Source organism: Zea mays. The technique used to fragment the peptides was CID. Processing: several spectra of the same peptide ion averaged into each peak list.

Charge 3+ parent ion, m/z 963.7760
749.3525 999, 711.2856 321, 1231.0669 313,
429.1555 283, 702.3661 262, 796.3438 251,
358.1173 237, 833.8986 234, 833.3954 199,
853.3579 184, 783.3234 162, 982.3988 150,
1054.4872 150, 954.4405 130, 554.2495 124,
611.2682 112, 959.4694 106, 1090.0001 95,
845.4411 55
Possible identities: {"(ac)-AEDAPNAAAEGGQPAPPEGSADAAPSATAGAK": "90%"}
Modified residues: acetylation on the N-terminus; Backbone bonds with an ion: 10 of 31; Order taken from the database: A1-D3, P5-A7, G11-Q13, P14-A15, P16-A21, D22-A24, P25-K32
Fragment assignments:
y8	702.3661
y11	959.4694
y17(2+)	749.3525
y19(2+)	833.3954
y22(2+)	954.4405
y24(2+)	1054.4872
y25(2+)	1090.0001
y28(2+)	1231.0669
b3	358.1173
b4	429.1555
b7	711.2856
b9	853.3579
b10	982.3988
internal-PNAAAE	554.2495
y19(2+) 13C	833.8986